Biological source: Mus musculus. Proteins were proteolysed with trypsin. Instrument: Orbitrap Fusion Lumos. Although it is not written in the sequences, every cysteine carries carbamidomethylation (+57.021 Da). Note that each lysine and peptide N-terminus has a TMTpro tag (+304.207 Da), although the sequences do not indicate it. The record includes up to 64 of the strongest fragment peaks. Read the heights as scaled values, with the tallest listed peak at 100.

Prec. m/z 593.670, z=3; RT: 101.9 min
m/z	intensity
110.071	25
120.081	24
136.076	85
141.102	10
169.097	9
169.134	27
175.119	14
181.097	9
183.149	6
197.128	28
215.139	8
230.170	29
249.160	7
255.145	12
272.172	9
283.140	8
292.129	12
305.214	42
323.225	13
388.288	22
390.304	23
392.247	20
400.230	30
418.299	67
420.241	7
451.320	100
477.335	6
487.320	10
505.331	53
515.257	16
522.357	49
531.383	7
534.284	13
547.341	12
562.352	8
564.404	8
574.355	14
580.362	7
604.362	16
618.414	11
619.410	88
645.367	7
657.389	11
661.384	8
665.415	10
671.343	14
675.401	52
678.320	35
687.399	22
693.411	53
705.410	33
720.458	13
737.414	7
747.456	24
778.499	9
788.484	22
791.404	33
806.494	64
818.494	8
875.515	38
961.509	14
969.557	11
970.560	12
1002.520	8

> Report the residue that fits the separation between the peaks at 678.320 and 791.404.
The step is 113.084; leucine or isoleucine (L/I) has residue mass 113.084 and matches it.

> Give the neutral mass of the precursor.
It is 1777.988 Da, since (m/z − 1.00728) × 3 gives that value.

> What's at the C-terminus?
Arginine, symbol R.

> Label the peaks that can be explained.
175.119 -> y1 | 272.172 -> y2 | 400.230 -> y3 | 515.257 -> y4 | 678.320 -> y5 | 791.404 -> y6 | 961.509 -> y8 | 418.299 -> b1 | 547.341 -> b2 | 604.362 -> b3 | 705.410 -> b4 | 818.494 -> b5 | 875.515 -> b6 | 255.145 -> y2-NH3 | 687.399 -> b4-H2O | 390.304 -> a1 | 136.076 -> immonium Y | 305.214 -> whole tag

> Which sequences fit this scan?
IEGTLGILYDQPR
Probability correct: 99%
Probably mixed in: ISSTLYQATAPVLTPAK [z=4] - 451.320 -> y1 | 505.331 -> b2 | 522.357 -> y2 | 619.410 -> y3 | 693.411 -> b4 | 720.458 -> y4 | 806.494 -> b5 | 969.557 -> b6